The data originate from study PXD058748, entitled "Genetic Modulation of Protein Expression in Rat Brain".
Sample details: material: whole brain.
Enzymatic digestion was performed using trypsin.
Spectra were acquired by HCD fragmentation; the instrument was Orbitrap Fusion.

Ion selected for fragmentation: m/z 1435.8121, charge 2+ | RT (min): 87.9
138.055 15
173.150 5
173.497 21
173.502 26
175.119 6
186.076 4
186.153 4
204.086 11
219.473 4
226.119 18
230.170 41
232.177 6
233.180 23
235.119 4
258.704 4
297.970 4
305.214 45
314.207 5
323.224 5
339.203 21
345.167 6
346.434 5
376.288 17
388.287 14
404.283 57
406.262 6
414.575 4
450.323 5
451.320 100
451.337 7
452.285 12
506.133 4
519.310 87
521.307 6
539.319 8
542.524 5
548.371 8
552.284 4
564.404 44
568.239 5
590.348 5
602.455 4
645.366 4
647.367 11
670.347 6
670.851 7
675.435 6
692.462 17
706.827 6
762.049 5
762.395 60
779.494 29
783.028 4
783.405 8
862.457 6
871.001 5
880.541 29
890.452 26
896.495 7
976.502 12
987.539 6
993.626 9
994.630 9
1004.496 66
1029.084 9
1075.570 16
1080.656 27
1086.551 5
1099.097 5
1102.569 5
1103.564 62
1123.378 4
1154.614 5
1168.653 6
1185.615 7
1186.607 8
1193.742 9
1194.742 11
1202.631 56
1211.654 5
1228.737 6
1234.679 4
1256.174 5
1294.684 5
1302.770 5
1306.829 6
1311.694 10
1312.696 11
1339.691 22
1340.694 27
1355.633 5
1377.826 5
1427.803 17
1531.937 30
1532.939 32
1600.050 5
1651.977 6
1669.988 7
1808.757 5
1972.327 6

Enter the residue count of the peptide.
A total of 20 residues.

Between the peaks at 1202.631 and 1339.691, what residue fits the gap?
A gap of 137.060 fits histidine (H), residue mass 137.059.

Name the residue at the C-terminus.
That is lysine (K).

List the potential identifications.
[TMTpro]-VDQDQNVVHPQLLSLTSQLK[TMTpro] [99%]

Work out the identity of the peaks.
y1 (451.320), y2 (564.404), y3 (692.462), y4 (779.494), y5 (880.541), y6 (993.626), y7 (1080.656), y8 (1193.742), y9 (1306.829), y11 (1531.937), b1 (404.283), b2 (519.310), b3 (647.367), b4 (762.395), b5 (890.452), b6 (1004.496), b7 (1103.564), b8 (1202.631), b9 (1339.691), y3-NH3 (675.435), y12-NH3 (1651.977), b8-NH3 (1185.615), b15-NH3++ (987.539), a1 (376.288), a5 (862.457), a6 (976.502), a7 (1075.570), a9 (1311.694), internal PQ (226.119), internal HP (235.119), internal LLS (314.207), internal PQL (339.203), internal PQLL (452.285), internal PQLLS (539.319), tag ion (305.214), y6 iso1 (994.630), y8 iso1 (1194.742), a9 iso1 (1312.696), b9 iso1 (1340.694), y11 iso1 (1532.939)